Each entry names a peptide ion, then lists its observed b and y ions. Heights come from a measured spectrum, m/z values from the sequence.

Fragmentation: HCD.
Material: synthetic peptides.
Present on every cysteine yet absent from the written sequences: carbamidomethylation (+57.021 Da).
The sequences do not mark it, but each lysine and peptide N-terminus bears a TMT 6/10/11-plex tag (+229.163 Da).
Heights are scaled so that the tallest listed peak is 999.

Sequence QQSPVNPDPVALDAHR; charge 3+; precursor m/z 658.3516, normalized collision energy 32
175.119 130 y1
312.178 60 y2
341.685 20 y6^2
358.229 60 b1
383.215 190 y3
391.219 20 y7^2
439.746 370 y8^2
486.287 200 b2
497.259 30 y9^2
498.242 70 y4
545.786 100 y10^2
573.319 649 b3
602.807 20 y11^2
611.326 140 y5
682.363 450 y6
769.441 490 b5
781.432 140 y7
878.484 999 y8
883.484 569 b6
993.511 70 y9
1090.564 200 y10
1095.563 180 b8
1204.607 40 y11

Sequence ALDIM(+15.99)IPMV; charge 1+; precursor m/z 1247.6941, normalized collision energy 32
301.207 140 b1
346.180 130 y3
414.291 170 b2
459.264 30 y4
529.318 879 b3
642.402 569 b4
789.438 999 b5
902.522 420 b6
1130.615 20 b8

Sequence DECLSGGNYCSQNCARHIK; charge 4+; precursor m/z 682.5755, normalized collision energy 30
345.197 60 b1
376.276 170 y1
391.764 40 y4^2
427.282 50 y5^2
448.245 40 y9^3
474.240 70 b2
489.360 50 y2
501.589 120 y10^3
507.297 60 y6^2
555.943 170 y11^3
564.319 200 y7^2
593.958 120 y12^3
612.965 60 y13^3
626.419 40 y3
628.348 190 y8^2
631.972 110 y14^3
634.270 450 b3
671.864 889 y9^2
747.354 310 b4
751.880 999 y10^2
833.411 480 y11^2
834.386 380 b5
890.433 150 y12^2
918.943 110 y13^2
947.454 280 y14^2
948.429 220 b7
990.970 190 y15^2
1062.472 180 b8

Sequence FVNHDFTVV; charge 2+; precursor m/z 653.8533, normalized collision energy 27
217.155 55 y2
318.202 19 y3
364.208 74 b4^2
421.722 740 b5^2
476.307 19 b2
495.256 647 b6^2
545.780 999 b7^2
590.350 74 b3
595.314 351 b8^2
727.409 74 b4
842.436 111 b5
989.504 37 b6

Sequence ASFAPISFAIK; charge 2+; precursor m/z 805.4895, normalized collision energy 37
301.207 340 b1
376.276 689 y1
388.239 470 b2
489.360 340 y2
502.821 10 y7^2
535.308 749 b3
560.397 310 y3
606.345 999 b4
703.398 90 b5
707.465 180 y4
794.497 350 y5
816.482 190 b6
903.514 170 b7
907.581 60 y6
1004.634 639 y7
1050.582 110 b8
1075.671 150 y8
1121.619 180 b9
1222.740 50 y9
1234.703 80 b10
1309.772 100 y10

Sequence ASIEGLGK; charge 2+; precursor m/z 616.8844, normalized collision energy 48
301.207 609 b1
302.205 50 y4^2
376.276 460 y1
388.239 999 b2
433.297 430 y2
501.323 270 b3
546.381 80 y3
603.403 260 y4
630.366 310 b4
687.387 320 b5
732.445 130 y5
800.472 60 b6
857.493 30 b7
932.561 50 y7